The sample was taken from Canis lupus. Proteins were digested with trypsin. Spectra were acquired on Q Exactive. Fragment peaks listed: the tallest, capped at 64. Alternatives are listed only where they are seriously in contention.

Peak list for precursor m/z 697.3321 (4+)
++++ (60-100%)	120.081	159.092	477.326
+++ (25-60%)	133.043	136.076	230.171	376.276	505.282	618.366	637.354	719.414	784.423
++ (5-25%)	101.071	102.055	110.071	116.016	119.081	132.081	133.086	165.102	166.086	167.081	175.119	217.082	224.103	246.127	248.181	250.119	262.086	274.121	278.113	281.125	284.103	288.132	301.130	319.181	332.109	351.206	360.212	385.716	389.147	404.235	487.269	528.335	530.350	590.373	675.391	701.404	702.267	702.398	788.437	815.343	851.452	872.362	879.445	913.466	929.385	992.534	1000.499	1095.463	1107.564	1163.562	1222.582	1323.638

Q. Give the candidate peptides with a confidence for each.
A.
1. [+229.1629]-SSTLTC[+57.0215]LDDTWNYSEFC[+57.0215]TK[+229.1629], very high

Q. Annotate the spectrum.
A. 102.055 -> imm. E | 120.081 -> imm. F | 133.043 -> imm. C(cam) | 136.076 -> imm. Y | 159.092 -> imm. W | 217.082 -> int DT | 230.171 -> whole tag | 246.127 -> int C[+57.0215]L-28 | 250.119 -> int NY-28 | 262.086 -> int TC[+57.0215] | 274.121 -> int C[+57.0215]L | 278.113 -> int NY | 288.132 -> int TW | 301.130 -> int WN | 319.181 -> y(3)^2 | 332.109 -> int DDT | 376.276 -> y(1) | 389.147 -> int C[+57.0215]LD | 404.235 -> b(2) | 477.326 -> y(2) | 487.269 -> b(3)-18 | 505.282 -> b(3) | 590.373 -> a(4) | 618.366 -> b(4) | 637.354 -> y(3) | 701.404 -> b(5)-18 | 719.414 -> b(5) | 784.423 -> y(4) | 851.452 -> a(6) | 879.445 -> b(6) | 913.466 -> y(5) | 992.534 -> b(7) | 1000.499 -> y(6) | 1107.564 -> b(8) | 1163.562 -> y(7) | 1222.582 -> b(9) | 1323.638 -> b(10)

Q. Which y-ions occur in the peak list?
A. y1, y2, y3, y4, y5, y6 and y7.

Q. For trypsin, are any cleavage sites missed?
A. There are none.

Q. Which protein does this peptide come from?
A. Complement component 4 binding protein alpha (LOC100855476, A0A8C0YYV5), residues 98 to 116.